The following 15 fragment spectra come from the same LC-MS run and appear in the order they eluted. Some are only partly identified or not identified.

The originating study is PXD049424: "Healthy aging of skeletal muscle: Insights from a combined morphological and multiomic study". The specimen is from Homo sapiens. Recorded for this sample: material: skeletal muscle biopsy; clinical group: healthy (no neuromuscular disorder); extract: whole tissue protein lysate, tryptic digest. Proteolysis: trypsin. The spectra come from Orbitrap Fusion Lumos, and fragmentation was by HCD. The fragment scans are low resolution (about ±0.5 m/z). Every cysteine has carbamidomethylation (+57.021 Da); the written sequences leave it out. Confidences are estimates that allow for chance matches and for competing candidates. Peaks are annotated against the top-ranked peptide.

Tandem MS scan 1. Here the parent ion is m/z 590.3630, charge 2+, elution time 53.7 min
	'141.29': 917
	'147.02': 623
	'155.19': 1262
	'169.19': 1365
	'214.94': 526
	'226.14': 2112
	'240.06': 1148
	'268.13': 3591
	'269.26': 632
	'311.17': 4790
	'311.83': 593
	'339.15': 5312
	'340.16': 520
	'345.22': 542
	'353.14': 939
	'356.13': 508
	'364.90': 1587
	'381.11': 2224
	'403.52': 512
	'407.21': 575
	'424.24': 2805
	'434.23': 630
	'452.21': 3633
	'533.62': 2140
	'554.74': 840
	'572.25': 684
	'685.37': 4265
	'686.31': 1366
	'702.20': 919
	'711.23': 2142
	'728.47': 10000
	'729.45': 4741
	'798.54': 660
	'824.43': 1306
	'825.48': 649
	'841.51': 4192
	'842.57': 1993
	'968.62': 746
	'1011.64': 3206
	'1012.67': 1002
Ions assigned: 169.19: b2, 226.14: b3, 311.17: a4, 339.15: b4, 364.90: y6²⁺, 434.23: b5-H2O, 452.21: b5, 554.74: y10²⁺, 728.47: y6, 729.45: y6 13C, 824.43: y7-NH3, 825.48: y7-NH3 13C, 841.51: y7, 842.57: y7 13C, 1011.64: y9, 1012.67: y9 13C
Suggested sequence: APGIIPR[Deamidated]ISVR
P(correct): 0.90
Close rivals: -
Explained intensity: 61%

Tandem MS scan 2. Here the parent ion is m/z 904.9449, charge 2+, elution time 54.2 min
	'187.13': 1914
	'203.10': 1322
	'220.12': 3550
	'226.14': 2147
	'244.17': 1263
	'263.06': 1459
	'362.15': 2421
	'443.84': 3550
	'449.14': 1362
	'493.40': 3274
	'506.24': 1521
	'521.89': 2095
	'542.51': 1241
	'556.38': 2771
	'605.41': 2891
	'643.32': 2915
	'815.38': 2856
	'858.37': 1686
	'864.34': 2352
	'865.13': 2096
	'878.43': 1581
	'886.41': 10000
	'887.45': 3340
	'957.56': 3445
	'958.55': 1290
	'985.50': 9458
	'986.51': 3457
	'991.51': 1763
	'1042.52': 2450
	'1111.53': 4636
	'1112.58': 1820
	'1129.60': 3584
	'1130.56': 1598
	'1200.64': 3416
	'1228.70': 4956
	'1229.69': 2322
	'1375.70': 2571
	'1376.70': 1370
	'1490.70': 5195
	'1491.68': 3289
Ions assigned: 203.10: y2-NH3, 220.12: y2, 443.84: b10²⁺, 493.40: b11²⁺, 521.89: b12²⁺, 643.32: b7, 815.38: b9, 886.41: b10, 887.45: b10 13C, 985.50: b11, 986.51: b11 13C, 1042.52: b12, 1111.53: b13-H2O, 1129.60: b13, 1130.56: b13 13C, 1228.70: b14, 1229.69: b14 13C, 1375.70: b15, 1376.70: b15 13C, 1490.70: b16, 1491.68: b16 13C
Suggested sequence: RGTGGVDTAAVGSVFDVSN
P(correct): 0.99
Close rivals: -
Explained intensity: 67%

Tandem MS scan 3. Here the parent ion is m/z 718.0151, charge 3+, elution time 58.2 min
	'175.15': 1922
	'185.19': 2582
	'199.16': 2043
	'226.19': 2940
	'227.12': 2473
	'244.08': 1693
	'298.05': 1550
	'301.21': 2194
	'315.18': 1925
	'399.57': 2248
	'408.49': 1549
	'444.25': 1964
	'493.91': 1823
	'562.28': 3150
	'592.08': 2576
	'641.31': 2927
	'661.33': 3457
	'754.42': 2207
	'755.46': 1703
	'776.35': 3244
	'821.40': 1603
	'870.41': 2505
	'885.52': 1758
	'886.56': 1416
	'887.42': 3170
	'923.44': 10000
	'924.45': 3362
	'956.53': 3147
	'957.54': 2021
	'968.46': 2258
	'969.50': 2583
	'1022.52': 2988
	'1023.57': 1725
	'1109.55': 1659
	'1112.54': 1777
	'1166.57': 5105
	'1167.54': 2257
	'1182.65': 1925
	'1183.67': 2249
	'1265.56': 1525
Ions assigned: 175.15: y1, 444.25: b10²⁺, 493.91: b11²⁺, 562.28: y5, 661.33: y6, 776.35: y7, 870.41: b10-NH3, 887.42: b10, 923.44: y8, 924.45: y8 13C, 968.46: b11-H2O, 969.50: y20²⁺ or b11-NH3, 1022.52: y9, 1023.57: y9 13C, 1109.55: y10, 1112.54: b13-H2O, 1166.57: y11, 1167.54: y11 13C, 1265.56: y12
Suggested sequence: R[Deamidated]GTGGVDTAAVGSVFDVSNADR
P(correct): 0.75
Close rivals: -

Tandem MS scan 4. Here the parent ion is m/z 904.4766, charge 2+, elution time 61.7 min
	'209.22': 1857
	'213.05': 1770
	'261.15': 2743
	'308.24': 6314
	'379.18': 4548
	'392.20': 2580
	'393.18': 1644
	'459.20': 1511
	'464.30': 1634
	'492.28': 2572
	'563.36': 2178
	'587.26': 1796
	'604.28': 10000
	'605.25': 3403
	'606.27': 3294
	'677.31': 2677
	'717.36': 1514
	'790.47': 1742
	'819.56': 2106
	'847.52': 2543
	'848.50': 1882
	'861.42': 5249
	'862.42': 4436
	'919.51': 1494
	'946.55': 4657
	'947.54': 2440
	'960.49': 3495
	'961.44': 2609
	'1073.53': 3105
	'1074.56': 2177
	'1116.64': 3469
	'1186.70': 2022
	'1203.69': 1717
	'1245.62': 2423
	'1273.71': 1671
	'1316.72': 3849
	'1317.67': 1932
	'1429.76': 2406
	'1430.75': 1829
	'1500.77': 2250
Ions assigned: none made
Suggested sequence: not identified

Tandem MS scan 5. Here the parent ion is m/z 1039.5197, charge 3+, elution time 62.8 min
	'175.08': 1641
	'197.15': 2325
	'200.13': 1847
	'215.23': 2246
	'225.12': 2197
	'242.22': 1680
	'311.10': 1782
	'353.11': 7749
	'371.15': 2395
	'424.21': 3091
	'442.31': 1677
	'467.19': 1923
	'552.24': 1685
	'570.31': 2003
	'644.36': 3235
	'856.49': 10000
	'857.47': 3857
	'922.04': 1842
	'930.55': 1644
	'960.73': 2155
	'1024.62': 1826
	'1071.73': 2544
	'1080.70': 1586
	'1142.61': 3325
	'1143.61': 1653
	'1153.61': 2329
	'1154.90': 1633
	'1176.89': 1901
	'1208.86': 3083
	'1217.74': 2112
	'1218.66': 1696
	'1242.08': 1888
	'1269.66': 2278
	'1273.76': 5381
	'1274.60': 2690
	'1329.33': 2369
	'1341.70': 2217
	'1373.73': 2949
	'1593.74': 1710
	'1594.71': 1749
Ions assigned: 175.08: y1, 215.23: a2, 225.12: b2-H2O, 353.11: b3-H2O, 371.15: b3, 424.21: b4-H2O, 442.31: b4, 552.24: b5-H2O, 570.31: b5, 644.36: y6, 856.49: y8, 857.47: y8 13C, 960.73: y17²⁺, 1024.62: y18²⁺, 1071.73: y10, 1218.66: y11, 1273.76: y22²⁺, 1593.74: y14, 1594.71: y14 13C
Suggested sequence: ELQAQLQEQQVQVEMDM[Oxidation]SKPDLTAALR with an M+1 precursor
P(correct): 0.60
Close rivals: ELQAQLQEQ[Deamidated]QVQVEMDM[Oxidation]SKPDLTAALR (0.15); ELQAQLQEQQ[Deamidated]VQVEMDM[Oxidation]SKPDLTAALR (0.05); ELQAQLQEQQVQ[Deamidated]VEMDM[Oxidation]SKPDLTAALR (0.05)

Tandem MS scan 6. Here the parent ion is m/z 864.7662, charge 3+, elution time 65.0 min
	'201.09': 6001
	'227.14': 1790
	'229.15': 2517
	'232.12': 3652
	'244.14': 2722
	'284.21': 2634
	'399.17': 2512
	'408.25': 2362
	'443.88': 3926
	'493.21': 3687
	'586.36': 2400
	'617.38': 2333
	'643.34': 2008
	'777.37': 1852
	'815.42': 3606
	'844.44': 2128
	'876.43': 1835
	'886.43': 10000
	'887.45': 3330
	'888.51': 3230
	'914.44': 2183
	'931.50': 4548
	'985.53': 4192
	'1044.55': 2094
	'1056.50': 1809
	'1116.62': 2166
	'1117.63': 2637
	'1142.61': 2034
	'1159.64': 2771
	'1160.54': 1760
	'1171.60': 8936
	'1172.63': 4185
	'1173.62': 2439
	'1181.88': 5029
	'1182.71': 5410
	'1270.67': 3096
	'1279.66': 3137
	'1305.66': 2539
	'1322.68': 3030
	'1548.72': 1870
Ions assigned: 232.12: y2, 399.17: b9-H2O²⁺, 408.25: b9²⁺, 443.88: b10²⁺, 493.21: b11²⁺, 586.36: b13²⁺, 617.38: y5, 643.34: b7, 815.42: b9, 844.44: y7, 886.43: b10, 887.45: b10 13C, 914.44: y8-NH3, 931.50: y8, 985.53: b11, 1044.55: y9, 1056.50: b12, 1142.61: y10-NH3, 1159.64: y10, 1160.54: y10 13C, 1171.60: b13, 1172.63: b13 13C, 1270.67: b14, 1305.66: y11-NH3, 1322.68: y11, 1548.72: b16
Suggested sequence: RGTGGVDTAAVADVYDISNIDR[Deamidated]IGR
P(correct): 0.90
Close rivals: -
Explained intensity: 67%

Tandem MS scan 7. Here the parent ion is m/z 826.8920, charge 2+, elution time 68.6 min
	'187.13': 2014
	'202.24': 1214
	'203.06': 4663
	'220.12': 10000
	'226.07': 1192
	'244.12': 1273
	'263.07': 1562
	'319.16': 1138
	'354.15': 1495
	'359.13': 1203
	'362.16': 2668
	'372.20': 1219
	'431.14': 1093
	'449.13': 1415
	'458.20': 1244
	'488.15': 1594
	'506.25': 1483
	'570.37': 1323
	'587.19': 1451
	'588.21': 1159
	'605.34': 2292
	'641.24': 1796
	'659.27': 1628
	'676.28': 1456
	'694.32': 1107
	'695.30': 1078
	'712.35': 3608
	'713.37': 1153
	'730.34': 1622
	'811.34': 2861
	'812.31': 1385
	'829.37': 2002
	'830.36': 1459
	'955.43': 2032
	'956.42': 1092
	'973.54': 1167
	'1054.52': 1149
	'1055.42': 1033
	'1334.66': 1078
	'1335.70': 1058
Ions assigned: 203.06: y2-NH3, 220.12: y2, 319.16: y3, 354.15: b5-H2O, 372.20: b5, 570.37: b7-H2O, 641.24: b8-H2O, 659.27: b8, 712.35: b9-H2O, 713.37: b9-H2O 13C, 730.34: b9, 811.34: b10-H2O, 812.31: b10-H2O 13C, 829.37: b10, 955.43: b12-H2O, 956.42: b12-H2O 13C, 973.54: b12, 1054.52: b13-H2O, 1334.66: b15, 1335.70: b15 13C
Suggested sequence: GTGGVDTAAVGSVFDVSN
P(correct): 0.90
Close rivals: -
Explained intensity: 60%

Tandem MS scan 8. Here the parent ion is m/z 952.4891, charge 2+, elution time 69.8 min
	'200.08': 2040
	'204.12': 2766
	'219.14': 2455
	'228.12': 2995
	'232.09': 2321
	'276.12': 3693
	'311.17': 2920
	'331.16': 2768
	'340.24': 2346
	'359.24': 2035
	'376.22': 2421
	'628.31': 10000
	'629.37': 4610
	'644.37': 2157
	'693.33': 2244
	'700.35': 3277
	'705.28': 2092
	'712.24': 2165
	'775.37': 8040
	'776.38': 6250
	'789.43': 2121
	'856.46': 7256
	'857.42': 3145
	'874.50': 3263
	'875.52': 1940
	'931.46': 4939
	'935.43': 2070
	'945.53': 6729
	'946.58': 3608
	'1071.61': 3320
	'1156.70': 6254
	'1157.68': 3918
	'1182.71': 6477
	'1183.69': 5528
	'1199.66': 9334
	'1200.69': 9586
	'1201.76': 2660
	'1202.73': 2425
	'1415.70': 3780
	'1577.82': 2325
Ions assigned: 200.08: a2, 228.12: b2, 359.24: y3, 644.37: y6, 789.43: y14²⁺, 856.46: y8, 857.42: y8 13C, 1071.61: y10, 1577.82: y14
Suggested sequence: VQVEMDMSKPDLTAALR
P(correct): 0.90
Close rivals: -
Explained intensity: 17%

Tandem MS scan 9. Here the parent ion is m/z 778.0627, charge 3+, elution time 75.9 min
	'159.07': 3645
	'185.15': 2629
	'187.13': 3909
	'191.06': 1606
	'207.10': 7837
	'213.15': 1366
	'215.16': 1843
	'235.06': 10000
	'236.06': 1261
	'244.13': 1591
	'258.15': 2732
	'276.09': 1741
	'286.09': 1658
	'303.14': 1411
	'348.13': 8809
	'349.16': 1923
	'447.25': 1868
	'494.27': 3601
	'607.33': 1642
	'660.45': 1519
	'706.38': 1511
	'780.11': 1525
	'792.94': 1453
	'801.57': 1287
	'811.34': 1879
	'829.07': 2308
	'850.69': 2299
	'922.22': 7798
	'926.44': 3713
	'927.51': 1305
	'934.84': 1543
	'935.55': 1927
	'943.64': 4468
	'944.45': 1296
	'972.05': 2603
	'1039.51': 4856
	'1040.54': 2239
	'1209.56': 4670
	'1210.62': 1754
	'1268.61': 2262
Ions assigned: 159.07: Imm-W, 207.10: a2, 235.06: b2, 258.15: y2-H2O, 276.09: y2, 348.13: b3, 447.25: b4, 494.27: y4, 607.33: y5, 706.38: y6, 850.69: y14²⁺, 943.64: y15²⁺
Suggested sequence: SFLVWVNEEDHLR[Deamidated]VISMEK
P(correct): 0.40
Close rivals: -

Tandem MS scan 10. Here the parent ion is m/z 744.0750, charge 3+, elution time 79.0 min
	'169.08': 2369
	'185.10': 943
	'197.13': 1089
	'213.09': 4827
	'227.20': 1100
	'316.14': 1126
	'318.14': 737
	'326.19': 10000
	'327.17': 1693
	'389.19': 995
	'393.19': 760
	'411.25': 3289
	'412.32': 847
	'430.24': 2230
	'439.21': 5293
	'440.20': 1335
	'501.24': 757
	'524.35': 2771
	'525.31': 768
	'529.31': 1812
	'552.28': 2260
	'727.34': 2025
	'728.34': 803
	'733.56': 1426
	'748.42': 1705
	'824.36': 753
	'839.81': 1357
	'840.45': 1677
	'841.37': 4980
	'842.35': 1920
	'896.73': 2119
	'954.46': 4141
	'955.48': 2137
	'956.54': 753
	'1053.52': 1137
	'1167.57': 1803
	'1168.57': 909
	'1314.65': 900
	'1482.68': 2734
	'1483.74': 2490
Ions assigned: 185.10: a2, 213.09: b2, 318.14: y3, 326.19: b3, 389.19: y4, 411.25: a4, 439.21: b4, 440.20: b4 13C, 524.35: a5, 552.28: b5, 727.34: y8, 728.34: y8 13C, 748.42: b7, 824.36: y9-NH3, 839.81: y17²⁺, 841.37: y9, 842.35: y9 13C, 896.73: y18²⁺, 954.46: y10, 955.48: y10 13C, 1053.52: y11, 1167.57: y12, 1168.57: y12 13C, 1314.65: y13, 1482.68: y15, 1483.74: y15 13C
Suggested sequence: PDLILPVPAFNVINGGSHAGNK
P(correct): 0.99
Close rivals: -
Explained intensity: 78%

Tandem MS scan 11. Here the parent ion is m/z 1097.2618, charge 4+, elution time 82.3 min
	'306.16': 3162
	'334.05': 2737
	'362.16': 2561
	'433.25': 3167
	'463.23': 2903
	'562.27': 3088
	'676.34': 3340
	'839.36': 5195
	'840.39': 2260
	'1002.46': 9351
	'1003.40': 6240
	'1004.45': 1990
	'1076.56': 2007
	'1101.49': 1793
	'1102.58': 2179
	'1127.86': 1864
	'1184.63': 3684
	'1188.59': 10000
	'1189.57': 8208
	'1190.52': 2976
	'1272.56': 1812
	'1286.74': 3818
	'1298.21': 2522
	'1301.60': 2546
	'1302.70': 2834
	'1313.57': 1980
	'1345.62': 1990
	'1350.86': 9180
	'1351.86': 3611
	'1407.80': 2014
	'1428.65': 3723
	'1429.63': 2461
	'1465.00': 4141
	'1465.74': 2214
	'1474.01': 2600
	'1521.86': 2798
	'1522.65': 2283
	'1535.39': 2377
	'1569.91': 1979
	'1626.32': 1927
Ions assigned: 306.16: a2, 334.05: b2, 362.16: y4, 433.25: y5, 463.23: b3, 562.27: y6 or b4, 676.34: y7, 839.36: y8, 840.39: y8 13C, 1002.46: y9, 1003.40: y9 13C, 1101.49: y10, 1127.86: y31³⁺, 1188.59: y11, 1189.57: y11 13C, 1286.74: b23²⁺, 1301.60: y12, 1313.57: b11, 1350.86: b24²⁺, 1428.65: b12, 1429.63: b12 13C, 1465.00: b26²⁺
Suggested sequence: FWEVISDEHGIDPTGTYHGDSDLQLDR[Deamidated]ISVYYNEATGGK
P(correct): 0.85
Close rivals: FWEVISDEHGIDPTGTYHGDSDLQLDRISVYYNEATGGK with an M+1 precursor (0.10)
Explained intensity: 68%

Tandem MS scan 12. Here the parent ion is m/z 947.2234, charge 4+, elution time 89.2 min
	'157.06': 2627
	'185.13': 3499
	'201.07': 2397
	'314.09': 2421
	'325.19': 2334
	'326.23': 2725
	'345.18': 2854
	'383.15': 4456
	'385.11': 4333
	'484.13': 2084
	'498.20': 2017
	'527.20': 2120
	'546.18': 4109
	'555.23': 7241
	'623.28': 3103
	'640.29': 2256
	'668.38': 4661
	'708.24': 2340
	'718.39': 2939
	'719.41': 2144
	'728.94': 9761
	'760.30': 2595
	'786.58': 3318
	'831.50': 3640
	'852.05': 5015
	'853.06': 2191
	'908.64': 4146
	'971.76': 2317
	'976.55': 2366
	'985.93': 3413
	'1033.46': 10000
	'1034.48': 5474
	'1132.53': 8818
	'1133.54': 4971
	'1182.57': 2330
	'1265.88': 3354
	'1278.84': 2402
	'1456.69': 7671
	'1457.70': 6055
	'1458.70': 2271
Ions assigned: 157.06: y1-H2O or a2, 185.13: b2, 345.18: y3, 385.11: b4, 498.20: b5, 527.20: a6, 555.23: b6, 623.28: y5, 640.29: a7, 668.38: b7, 728.94: y13²⁺, 760.30: y6, 786.58: y14²⁺, 831.50: b8, 852.05: y15²⁺, 908.64: y16²⁺, 976.55: y8, 985.93: b19²⁺ or y27³⁺, 1033.46: y9, 1034.48: y9 13C, 1132.53: y10, 1133.54: y10 13C, 1456.69: y13, 1457.70: y13 13C
Suggested sequence: AIAELGIYPAVDPLDSTSR[Deamidated]IMDPNIVGSEHYDVAR
P(correct): 0.40
Close rivals: -

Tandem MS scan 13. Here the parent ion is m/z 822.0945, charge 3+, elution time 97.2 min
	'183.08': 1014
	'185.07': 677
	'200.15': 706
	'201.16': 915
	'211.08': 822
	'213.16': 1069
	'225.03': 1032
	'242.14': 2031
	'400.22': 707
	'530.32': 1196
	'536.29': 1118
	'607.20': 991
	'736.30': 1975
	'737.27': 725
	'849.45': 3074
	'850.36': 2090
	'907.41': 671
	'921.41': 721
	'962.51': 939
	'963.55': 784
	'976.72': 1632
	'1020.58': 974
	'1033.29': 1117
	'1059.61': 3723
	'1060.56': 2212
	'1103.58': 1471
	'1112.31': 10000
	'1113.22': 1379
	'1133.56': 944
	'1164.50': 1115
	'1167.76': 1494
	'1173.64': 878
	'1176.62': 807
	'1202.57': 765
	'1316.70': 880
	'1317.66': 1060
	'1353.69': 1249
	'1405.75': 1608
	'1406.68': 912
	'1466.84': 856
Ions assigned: 200.15: y2-H2O, 201.16: y2-NH3, 225.03: b2-NH3, 242.14: b2, 400.22: b4, 530.32: y10²⁺, 536.29: y5, 607.20: y6, 736.30: y7, 737.27: y7 13C, 849.45: y8, 850.36: y8 13C, 907.41: b8, 962.51: y9, 976.72: y18²⁺, 1020.58: b9, 1033.29: y19²⁺, 1059.61: y10, 1060.56: y10 13C, 1112.31: y21²⁺, 1133.56: b10, 1173.64: y11, 1202.57: b11-H2O, 1405.75: b13, 1406.68: b13 13C
Suggested sequence: IQGTLEDQIISANPLLEAFGNAK plus a sodium ion in place of a proton (+21.982 Da), site not determined
P(correct): 0.90
Close rivals: -

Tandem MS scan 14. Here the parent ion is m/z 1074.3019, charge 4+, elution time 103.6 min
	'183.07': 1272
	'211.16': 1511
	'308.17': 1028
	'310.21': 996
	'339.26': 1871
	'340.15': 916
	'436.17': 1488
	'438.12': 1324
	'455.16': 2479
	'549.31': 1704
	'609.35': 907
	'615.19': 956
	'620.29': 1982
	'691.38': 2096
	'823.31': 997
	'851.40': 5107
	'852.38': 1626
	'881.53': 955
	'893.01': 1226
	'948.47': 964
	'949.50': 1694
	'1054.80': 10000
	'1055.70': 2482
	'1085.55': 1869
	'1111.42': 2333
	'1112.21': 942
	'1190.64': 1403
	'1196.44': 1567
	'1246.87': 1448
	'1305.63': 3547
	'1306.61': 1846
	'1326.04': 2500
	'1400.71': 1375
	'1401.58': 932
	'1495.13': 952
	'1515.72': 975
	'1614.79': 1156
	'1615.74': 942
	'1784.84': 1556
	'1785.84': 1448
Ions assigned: 308.17: b3, 310.21: y2, 436.17: b4, 438.12: y3, 549.31: b5, 620.29: b6, 691.38: b7, 851.40: b8, 852.38: b8 13C, 893.01: y14²⁺, 948.47: y7 or b9, 949.50: y15²⁺, 1054.80: y17²⁺, 1085.55: y8, 1111.42: y18²⁺, 1190.64: b11, 1196.44: y20²⁺, 1246.87: y21²⁺, 1305.63: b12, 1306.61: b12 13C, 1326.04: y23²⁺, 1400.71: y10, 1401.58: y10 13C, 1495.13: y26²⁺, 1515.72: b14, 1614.79: y12, 1615.74: y12 13C, 1784.84: y14, 1785.84: y14 13C
Suggested sequence: GHLQIAACPNQDPLQGTTGLIPLLGIDVWEHAYYLQYK with an M+1 precursor
P(correct): 0.85
Close rivals: -
Explained intensity: 79%

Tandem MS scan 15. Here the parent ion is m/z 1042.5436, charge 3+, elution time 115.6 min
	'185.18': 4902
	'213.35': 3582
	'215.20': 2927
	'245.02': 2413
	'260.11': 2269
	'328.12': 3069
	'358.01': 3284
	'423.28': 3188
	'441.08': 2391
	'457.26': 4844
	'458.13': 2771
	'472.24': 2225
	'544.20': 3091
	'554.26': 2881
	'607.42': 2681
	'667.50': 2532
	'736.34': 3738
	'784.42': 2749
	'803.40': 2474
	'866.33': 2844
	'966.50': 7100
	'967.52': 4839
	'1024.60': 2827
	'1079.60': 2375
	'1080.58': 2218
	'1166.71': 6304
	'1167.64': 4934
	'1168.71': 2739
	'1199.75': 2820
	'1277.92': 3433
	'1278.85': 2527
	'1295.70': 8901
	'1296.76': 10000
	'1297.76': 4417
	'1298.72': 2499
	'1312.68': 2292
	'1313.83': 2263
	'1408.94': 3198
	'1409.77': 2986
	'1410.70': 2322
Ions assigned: 185.18: a2, 213.35: b2, 260.11: y2, 328.12: b3, 423.28: y3, 457.26: b4, 607.42: y5, 736.34: y6, 784.42: b7, 966.50: y8, 967.52: y8 13C, 1079.60: y9, 1166.71: y10, 1167.64: y10 13C, 1199.75: b11, 1277.92: y22²⁺, 1295.70: y11, 1312.68: b12, 1313.83: b12 13C, 1408.94: y12, 1409.77: y12 13C
Suggested sequence: VLDELTLTKADLEM[Oxidation]QIESLTEELAYLK with an M+1 precursor
P(correct): 0.50
Close rivals: VLDELTLTKADLEM[Oxidation]Q[Deamidated]IESLTEELAYLK (0.30)